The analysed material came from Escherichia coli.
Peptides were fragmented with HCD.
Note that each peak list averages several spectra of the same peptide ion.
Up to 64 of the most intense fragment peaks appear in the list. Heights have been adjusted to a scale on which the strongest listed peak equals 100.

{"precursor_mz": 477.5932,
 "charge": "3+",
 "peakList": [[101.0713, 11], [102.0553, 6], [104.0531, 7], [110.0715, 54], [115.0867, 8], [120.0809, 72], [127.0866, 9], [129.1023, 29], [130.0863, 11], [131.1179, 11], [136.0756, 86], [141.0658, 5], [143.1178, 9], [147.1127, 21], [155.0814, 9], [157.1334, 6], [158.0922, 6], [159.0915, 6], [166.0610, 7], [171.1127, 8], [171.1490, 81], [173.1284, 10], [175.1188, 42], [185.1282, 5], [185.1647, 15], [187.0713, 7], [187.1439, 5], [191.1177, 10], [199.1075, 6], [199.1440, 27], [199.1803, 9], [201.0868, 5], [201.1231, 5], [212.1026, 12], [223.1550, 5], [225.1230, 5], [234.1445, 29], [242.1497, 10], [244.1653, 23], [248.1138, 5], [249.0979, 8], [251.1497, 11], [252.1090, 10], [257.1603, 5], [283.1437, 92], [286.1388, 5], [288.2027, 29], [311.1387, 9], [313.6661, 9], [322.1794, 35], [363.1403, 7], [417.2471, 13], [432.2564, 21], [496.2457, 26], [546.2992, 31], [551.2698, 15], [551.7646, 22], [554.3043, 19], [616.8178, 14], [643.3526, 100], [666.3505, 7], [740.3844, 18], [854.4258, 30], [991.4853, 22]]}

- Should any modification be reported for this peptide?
  None to report.

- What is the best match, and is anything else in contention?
  * VVIQHNWHELR (confidence 99%)

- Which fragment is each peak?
  101.0713 imm(Q)
102.0553 imm(E)
110.0715 imm(H)
158.0922 y1-NH3
159.0915 imm(W)
171.1490 a2
175.1188 y1
199.1440 b2
288.2027 y2
417.2471 y3
496.2457 y7(2+)
551.2698 y8-H2O(2+)
551.7646 y8-NH3(2+)
554.3043 y4
616.8178 y9(2+)
666.3505 y10(2+)
740.3844 y5
854.4258 y6
991.4853 y7